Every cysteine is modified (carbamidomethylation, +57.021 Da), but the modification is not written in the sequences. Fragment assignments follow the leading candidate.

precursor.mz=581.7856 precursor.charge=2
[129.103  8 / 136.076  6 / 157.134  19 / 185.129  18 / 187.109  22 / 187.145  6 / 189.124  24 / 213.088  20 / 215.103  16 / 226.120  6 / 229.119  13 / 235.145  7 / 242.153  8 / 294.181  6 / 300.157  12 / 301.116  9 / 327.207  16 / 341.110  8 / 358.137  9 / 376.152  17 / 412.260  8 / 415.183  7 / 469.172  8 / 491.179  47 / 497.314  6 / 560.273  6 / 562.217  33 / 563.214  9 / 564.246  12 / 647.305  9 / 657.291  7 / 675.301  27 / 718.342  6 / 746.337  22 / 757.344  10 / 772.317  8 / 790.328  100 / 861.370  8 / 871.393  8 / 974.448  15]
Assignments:
136.076 → immonium Y
157.134 → a2
185.129 → b2
189.124 → y2
300.157 → DAL internal
376.152 → PDY internal
415.183 → DALD internal
491.179 → PDYD internal
560.273 → b5
562.217 → PDYDA internal
647.305 → a6
657.291 → b6-H2O
675.301 → b6
718.342 → a7
746.337 → b7
974.448 → b9
Best candidate: LAPDYDALDVA - secure
Modified residues: none; Molecular formula: C52H79N11O19; Theoretical neutral mass: 1161.5554 Da; Precursor error: +1.1 ppm; Cleavages seen: 5 of 10; Protein: Large ribosomal subunit protein uL23 (RPL23A, P62750); Species: Homo sapiens; Observed mass: 1161.557 Da; Peptide ends: one end was not made by the enzyme

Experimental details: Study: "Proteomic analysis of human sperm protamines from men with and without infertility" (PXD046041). Organism(s): Homo sapiens. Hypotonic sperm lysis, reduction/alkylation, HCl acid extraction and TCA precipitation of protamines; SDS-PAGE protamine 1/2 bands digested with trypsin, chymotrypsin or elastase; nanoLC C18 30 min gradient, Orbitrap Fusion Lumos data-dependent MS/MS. Sample conditions: material: sperm; extract: acid-extracted protamines, gel bands of protamine 1 and 2. The protein sample was treated with trypsin for digestion. Spectrometer: Orbitrap Fusion Lumos.